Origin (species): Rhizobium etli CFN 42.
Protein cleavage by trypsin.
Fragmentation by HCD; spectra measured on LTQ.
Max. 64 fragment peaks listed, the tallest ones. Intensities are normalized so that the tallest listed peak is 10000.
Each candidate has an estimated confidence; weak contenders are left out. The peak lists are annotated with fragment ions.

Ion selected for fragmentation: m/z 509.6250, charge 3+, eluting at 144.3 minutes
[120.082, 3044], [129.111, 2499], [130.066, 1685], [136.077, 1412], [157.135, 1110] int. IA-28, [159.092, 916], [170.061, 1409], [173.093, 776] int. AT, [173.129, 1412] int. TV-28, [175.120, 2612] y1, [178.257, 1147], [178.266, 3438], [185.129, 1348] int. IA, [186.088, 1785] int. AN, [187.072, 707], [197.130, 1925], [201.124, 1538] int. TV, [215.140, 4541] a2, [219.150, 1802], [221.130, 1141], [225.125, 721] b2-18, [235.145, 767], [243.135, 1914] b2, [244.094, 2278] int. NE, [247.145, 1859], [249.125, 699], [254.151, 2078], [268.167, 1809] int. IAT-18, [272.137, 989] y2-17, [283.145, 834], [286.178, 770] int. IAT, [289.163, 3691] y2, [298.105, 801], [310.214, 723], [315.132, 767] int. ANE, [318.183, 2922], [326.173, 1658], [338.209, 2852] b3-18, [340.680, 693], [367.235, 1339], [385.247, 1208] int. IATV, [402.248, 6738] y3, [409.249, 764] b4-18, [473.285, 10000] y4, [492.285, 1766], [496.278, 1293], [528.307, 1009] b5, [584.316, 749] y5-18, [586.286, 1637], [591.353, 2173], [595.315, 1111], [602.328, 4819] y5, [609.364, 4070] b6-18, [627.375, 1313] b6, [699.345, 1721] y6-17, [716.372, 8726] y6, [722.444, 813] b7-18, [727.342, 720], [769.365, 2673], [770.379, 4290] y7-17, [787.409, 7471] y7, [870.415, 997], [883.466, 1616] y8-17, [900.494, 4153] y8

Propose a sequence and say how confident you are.
EIIATVLANEAINR [99%]